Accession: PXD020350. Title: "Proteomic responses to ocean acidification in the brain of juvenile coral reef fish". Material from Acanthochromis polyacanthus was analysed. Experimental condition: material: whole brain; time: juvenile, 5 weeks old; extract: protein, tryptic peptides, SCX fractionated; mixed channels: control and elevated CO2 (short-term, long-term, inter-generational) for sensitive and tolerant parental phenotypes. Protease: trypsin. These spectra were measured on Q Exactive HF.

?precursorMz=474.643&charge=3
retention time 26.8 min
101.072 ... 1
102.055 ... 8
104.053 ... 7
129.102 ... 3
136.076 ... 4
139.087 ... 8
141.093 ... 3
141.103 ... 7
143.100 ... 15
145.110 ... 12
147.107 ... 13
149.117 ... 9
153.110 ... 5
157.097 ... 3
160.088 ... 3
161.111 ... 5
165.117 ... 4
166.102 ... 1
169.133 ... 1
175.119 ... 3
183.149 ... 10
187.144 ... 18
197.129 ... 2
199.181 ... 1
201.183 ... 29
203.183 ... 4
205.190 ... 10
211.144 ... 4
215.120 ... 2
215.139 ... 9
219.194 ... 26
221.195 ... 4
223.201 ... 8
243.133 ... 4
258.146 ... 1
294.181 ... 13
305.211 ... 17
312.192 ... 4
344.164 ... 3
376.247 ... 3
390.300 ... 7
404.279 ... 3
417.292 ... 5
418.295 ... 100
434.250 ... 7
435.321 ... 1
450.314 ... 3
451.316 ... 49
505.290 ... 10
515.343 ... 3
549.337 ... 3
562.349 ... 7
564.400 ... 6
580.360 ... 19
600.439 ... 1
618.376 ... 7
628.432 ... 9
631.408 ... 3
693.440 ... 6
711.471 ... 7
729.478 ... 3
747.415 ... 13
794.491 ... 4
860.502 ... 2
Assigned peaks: 451.316 -> y1, 580.360 -> y2, 693.440 -> y3, 794.491 -> y4, 418.295 -> b1, 515.343 -> b2, 628.432 -> b3, 729.478 -> b4, 562.349 -> y2-H2O, 711.471 -> b4-H2O, 390.300 -> a1, 600.439 -> a3, 294.181 -> PIT-H2O internal, 312.192 -> PIT internal, 102.055 -> imm E, 305.211 -> tag ion
Candidate: [iTRAQ8plex]-LPITLEK[iTRAQ8plex]
Confidence: 0.99
Other contenders: none in contention
Mods: an iTRAQ 8-plex tag on the N-terminus and an iTRAQ 8-plex tag on K7 | Formula: C52[13C]14H116N14[15N]2O17 | Matched intensity: 45% | Backbone bonds with an ion: 6 of 6 | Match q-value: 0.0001 | Source protein: Flotillin (A0A3Q1EK34) | Observed mass: 1420.907 Da